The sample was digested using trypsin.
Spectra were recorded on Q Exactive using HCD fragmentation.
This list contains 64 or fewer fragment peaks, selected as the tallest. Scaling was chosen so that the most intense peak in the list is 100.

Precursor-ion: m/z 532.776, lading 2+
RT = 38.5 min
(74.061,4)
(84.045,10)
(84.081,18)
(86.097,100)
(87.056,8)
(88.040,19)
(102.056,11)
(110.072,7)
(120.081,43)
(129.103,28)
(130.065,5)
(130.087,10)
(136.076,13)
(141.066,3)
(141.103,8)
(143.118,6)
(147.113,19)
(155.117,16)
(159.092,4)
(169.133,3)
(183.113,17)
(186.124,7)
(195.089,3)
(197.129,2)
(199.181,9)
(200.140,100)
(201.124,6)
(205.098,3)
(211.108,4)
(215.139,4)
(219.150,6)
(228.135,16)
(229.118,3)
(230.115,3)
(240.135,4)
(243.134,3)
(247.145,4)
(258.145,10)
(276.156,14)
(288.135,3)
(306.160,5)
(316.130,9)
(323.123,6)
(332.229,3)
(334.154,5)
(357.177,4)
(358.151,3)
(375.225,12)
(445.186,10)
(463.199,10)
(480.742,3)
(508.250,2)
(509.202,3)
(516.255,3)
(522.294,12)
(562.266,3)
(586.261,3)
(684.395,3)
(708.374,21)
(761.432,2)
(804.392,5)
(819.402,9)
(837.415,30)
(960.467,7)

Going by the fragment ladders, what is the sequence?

The precursor appears at m/z 532.776 with charge 2+; its neutral mass is 1063.537 Da.

Stepping through the y ions from the C-terminus, beginning from water plus a proton (19.018):
y1 147.113: +128.095 = K
y2 276.156: +129.043 = E
y3 375.225: +99.069 = V
y4 522.294: +147.069 = F
y5 708.374: +186.080 = W
y6 837.415: +129.041 = E
Step from the final y ion to the whole peptide (MH+): 227.13 = a gap that fits A + R, or L/I + N, or Q + V (order open)

b fragments, read from the N-terminus, starting with one proton (1.007):
b2 228.135: +227.128 = a gap that fits A + R, or L/I + N, or Q + V (order open)
b3 357.177: +129.042 = E

From these steps alone: {227.128}EWFVEK.

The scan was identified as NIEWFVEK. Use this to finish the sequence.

227.128 = NI (calculated 227.127)
Calculated mass 1063.534 Da; observed 1063.537 Da.

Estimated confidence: high, 99%
Annotation: 84.045 Imm-E-H2O, 84.081 Imm-K-NH3, 86.097 Imm-L/I, 87.056 a1+, 102.056 Imm-E, 120.081 Imm-F, 129.103 y1-H2O+, 130.087 y1-NH3+, 147.113 y1+, 159.092 Imm-W, 200.140 a2+, 201.124 VE-CO internal, 211.108 b2-NH3+, 215.139 IE-CO internal, 219.150 FV-CO internal, 228.135 b2+, 229.118 VE internal, 243.134 IE internal, 247.145 FV internal, 258.145 y2-H2O+, 276.156 y2+, 288.135 EW-CO internal, 306.160 WF-CO internal, 316.130 EW internal, 334.154 WF internal, 357.177 b3+, 375.225 y3+, 445.186 EWF-H2O internal, 463.199 EWF internal, 522.294 y4+, 562.266 EWFV internal, 708.374 y5+, 819.402 y6-H2O+, 837.415 y6+